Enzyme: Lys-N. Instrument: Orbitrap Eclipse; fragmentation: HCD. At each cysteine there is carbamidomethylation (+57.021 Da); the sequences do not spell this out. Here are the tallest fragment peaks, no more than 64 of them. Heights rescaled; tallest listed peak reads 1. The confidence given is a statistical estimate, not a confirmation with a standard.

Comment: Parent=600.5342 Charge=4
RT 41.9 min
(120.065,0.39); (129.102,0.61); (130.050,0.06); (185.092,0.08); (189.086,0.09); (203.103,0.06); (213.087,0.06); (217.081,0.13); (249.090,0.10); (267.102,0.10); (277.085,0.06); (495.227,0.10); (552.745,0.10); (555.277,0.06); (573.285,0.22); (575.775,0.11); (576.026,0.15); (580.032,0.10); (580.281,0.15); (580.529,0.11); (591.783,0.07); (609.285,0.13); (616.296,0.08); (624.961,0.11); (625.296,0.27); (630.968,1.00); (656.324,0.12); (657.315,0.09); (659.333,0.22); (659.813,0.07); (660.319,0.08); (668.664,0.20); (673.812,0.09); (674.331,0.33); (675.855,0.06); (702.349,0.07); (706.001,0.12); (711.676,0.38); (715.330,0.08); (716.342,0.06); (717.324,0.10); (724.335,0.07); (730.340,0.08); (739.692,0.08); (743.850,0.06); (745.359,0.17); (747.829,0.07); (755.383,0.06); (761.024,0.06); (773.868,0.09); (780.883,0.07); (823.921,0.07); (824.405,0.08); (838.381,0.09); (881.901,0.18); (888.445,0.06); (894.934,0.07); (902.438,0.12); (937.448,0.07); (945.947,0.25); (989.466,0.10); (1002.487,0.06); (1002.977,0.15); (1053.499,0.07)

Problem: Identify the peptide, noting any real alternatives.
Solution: KSELDTIDSQHRVHEDIEM(ox)T
Confidence in the match: firm
Alternative assignments: none

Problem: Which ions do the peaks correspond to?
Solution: 120.07 (y1); 267.10 (y2); 573.29 (b5); 674.33 (b6); 902.44 (b8); 989.47 (b9); 755.38 (b13^2+); 823.92 (b14^2+); 888.45 (b15^2+); 945.95 (b16^2+); 630.97 (b16^3+); 1002.49 (b17^2+); 668.66 (b17^3+); 711.68 (b18^3+); 203.10 (y2-CH4SO); 249.09 (y2-H2O); 555.28 (b5-H2O); 656.32 (b6-H2O); 657.32 (b6-NH3); 937.45 (b16-NH3^2+); 189.09 (int. SE-CO); 217.08 (int. SE); 277.09 (int. EM(ox))

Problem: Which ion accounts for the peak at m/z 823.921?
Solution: The peak at m/z 823.921 is b14^2+: the first 14 residues (KSELDTIDSQHRVH), charge 2+.